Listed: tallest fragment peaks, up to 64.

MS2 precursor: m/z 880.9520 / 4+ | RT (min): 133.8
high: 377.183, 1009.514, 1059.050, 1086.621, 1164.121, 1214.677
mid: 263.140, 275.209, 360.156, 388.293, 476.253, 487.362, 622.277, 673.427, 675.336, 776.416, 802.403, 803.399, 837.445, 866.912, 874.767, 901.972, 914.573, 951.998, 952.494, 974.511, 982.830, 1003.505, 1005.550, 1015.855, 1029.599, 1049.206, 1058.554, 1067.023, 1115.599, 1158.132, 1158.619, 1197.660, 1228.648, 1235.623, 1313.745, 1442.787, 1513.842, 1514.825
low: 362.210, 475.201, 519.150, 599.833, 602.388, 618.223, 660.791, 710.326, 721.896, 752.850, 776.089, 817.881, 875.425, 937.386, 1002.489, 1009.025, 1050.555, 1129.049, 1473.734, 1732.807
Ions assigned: y2 +KK 275.209 | y3 +L 388.293 | y4 +V 487.362 | y5 +D 602.388 | y6 +A 673.427 | y8 +QI 914.573 | y9 +D 1029.599 | y10 +G 1086.621 | y11 +Q 1214.677 | y12 +V 1313.745 | y13 +E 1442.787 | y13 2+ 721.896 | y14 +A 1513.842 | y19 2+ 1005.550 | y22 2+ +PHA 1158.132 | y28 2+ 1473.734 | y28 3+ 982.830 | y29 3+ +V 1015.855 | b3 +NVY 377.183 | b4 +V 476.253 | y11-NH3 1197.660 | b3-NH3 360.156 | int VY 263.140 | int VYV 362.210
Possible peptides: {"NVYVVGDC(cam)ADLPHAPSAQLAEVQGDQIADVLKK": "almost certain"}
PTMs: carbamidomethylation on C8
Formula: C153H246N42O51S
Calculated monoisotopic mass: 3519.7668 Da
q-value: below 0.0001
Measured neutral mass: 3519.779 Da
Order taken from the database: N1-Y3, G6-L11, P12-A14, P15-L19, Q26-I27

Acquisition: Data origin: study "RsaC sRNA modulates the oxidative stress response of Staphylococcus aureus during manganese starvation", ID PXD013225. Origin (species): Staphylococcus aureus. Protein cleavage by trypsin.